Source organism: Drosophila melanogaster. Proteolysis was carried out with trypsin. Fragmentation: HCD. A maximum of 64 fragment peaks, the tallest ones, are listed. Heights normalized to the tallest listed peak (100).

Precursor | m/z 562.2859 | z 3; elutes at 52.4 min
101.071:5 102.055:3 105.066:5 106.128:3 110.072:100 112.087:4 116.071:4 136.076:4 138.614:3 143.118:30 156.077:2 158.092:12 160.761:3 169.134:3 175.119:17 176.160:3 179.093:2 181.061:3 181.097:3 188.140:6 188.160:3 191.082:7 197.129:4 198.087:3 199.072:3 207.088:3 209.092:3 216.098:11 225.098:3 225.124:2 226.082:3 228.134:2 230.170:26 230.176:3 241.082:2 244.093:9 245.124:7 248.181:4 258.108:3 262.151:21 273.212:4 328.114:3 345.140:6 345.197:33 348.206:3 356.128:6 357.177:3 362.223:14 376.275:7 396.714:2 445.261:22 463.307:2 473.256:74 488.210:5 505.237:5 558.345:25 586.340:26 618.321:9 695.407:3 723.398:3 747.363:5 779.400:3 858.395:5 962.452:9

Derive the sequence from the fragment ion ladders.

Converting the precursor at m/z 562.2859 (3+) to neutral mass gives 1683.836 Da.

Reading the y ions from the C-terminus, with water plus a proton (19.018) as the start:
y1 175.119: +156.101 = R
y2 262.151: +87.032 = S
y4 505.237: +243.086 = possibly D + Q, or E + N, or G + W (order not shown)
y5 618.321: +113.084 = L/I
y6 747.363: +129.042 = E
y8 962.452: +215.089 = possibly N + T, or Q + S (order not shown)
Taking the last y ion from MH+ leaves 722.39 = a gap, left open

b series (read from the N-terminus; start 1.007, a proton):
b1 345.197: +344.190 = D with the terminal +229.16
b2 473.256: +128.059 = Q
b3 586.340: +113.084 = L/I
b4 723.398: +137.058 = H

So far the sequence reads [+229.1629]-DQLH[gap 215.089]EL[gap 243.086]SR, with masses in place of the unread parts. L = Leu or Ile.

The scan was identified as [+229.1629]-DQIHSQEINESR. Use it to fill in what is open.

215.089 Da is SQ, whose residues add up to 215.091.
243.086 Da is NE, whose residues add up to 243.086.
Whole peptide: calculated 1683.838 Da, measured 1683.836.

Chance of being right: 0.99
Peak identities:
  110.072 imm(H)
  473.256 b2
  345.197 b1
  230.170 intact tag
  586.340 b3
  558.345 a3
  445.261 a2
  262.151 y2
  175.119 y1
  158.092 y1-NH3
  216.098 int SQ
  962.452 y8
  618.321 y5
  244.093 int NE
  245.124 y2-NH3
  345.140 int SQE
  858.395 y7-NH3
  747.363 y6
  505.237 y4
  488.210 y4-NH3
  101.071 imm(Q)
  112.087 imm(R-NH3)
  357.177 int EIN
  102.055 imm(E)
  225.098 int HS
  723.398 b4
  198.087 int SQ-H2O
  695.407 a4
  226.082 int NE-H2O
  207.088 int HS-H2O
  258.108 int QE
  396.714 b5-H2O++
  228.134 int IN